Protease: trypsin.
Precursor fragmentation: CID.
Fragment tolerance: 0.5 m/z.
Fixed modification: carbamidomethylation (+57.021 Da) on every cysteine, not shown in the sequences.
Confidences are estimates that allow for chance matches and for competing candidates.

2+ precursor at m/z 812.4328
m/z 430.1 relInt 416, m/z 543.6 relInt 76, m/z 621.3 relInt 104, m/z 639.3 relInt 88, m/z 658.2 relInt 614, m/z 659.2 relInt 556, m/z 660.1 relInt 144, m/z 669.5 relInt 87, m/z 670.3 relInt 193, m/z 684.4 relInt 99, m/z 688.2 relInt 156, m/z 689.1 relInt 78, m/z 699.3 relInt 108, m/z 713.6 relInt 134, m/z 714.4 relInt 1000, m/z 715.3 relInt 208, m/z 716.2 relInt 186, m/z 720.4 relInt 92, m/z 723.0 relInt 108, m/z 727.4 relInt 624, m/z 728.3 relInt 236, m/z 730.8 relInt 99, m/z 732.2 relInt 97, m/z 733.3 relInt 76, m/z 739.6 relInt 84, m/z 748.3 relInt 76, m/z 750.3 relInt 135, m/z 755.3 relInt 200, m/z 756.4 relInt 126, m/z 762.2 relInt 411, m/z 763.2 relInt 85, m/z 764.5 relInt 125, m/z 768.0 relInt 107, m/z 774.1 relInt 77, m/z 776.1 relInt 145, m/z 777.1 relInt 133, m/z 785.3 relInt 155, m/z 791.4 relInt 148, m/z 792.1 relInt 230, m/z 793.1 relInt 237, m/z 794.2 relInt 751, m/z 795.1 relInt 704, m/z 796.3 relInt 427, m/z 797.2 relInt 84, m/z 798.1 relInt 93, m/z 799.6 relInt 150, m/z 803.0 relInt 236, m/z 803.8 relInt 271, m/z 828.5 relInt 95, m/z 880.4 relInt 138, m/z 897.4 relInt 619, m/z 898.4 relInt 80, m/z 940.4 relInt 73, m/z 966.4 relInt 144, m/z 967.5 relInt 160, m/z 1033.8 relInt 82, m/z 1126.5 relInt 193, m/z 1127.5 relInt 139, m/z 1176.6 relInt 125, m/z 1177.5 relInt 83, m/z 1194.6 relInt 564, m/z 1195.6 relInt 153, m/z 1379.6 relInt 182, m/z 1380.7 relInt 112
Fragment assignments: 430.1 [y4+]; 684.4 [b7+]; 720.4 [y14++]; 727.4 [y7+]; 728.3 [y7+ isotope]; 880.4 [b9-NH3+]; 897.4 [b9+]; 898.4 [b9+ isotope]; 940.4 [y9+]; 966.4 [a10+]; 1126.5 [y11+]; 1127.5 [y11+ isotope]; 1176.6 [b12-H2O+]; 1177.5 [b12-H2O+ isotope]; 1194.6 [b12+]; 1195.6 [b12+ isotope]
ID: LAAELGENVPSLPEGK
Chance of being right: 99%
Mods: none | Chemical formula: C71H118N18O25 | Calculated mass: 1622.8516 Da | Precursor mass error: -0.3 ppm | Explained intensity: 28% | Neutral mass: 1622.851 Da